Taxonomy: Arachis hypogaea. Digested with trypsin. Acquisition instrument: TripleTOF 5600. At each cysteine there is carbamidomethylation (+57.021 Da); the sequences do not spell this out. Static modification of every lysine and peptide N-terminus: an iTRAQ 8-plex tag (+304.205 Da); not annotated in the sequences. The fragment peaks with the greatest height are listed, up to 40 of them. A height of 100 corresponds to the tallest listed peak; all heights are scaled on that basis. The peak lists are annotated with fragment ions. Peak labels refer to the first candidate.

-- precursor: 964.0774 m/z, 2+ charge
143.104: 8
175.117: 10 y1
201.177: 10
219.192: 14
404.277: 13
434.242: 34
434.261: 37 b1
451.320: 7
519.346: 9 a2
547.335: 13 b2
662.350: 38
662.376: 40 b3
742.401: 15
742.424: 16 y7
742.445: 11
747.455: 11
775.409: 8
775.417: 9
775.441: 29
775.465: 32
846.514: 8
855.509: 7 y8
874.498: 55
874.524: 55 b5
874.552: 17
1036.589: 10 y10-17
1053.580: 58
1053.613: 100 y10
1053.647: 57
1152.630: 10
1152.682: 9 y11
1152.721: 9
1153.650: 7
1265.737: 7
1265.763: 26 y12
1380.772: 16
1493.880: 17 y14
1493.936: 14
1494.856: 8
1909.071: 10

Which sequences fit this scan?
#1 ELDLVPTLPQASLAR (99%)

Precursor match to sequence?
With a calculated m/z of 964.0619, the error comes to +16.1 ppm.

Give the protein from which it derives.
Ferritin (Ahy_B10g102490, A0A444X217), residues 74 to 88.